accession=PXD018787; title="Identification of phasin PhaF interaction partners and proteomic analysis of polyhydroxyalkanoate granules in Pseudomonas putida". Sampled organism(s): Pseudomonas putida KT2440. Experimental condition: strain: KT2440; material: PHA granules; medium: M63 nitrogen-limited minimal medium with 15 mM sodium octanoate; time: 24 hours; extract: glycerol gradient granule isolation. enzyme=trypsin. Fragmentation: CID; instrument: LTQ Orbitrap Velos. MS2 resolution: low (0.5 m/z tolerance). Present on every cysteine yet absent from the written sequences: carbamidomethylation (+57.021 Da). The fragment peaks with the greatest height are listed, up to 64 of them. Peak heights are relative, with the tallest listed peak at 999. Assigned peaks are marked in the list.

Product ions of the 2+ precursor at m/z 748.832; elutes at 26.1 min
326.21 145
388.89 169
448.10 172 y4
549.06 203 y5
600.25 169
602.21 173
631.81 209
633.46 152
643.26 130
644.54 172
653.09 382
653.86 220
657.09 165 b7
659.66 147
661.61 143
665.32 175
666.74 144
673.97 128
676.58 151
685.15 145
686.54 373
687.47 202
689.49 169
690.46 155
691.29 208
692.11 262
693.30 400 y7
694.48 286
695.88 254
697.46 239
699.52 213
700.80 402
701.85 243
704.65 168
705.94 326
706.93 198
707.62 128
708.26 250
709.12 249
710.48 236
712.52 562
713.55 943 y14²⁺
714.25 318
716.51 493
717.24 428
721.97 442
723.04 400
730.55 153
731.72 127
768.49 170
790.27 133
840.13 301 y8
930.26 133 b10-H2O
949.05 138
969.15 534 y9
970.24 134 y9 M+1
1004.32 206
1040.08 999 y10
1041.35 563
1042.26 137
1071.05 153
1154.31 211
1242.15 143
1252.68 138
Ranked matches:
#1 AGQSIAEM(ox)GSTGTDR	99%
Mods: oxidation on M8; Bond coverage: 7 of 14; From protein: Metallopeptidase, M23B subfamily (PP_1622, Q88ME9); Residues: 225-239; Observed mass: 1495.649 Da; Stretches of unproven order: G2-I5, G9-S10, G12-R15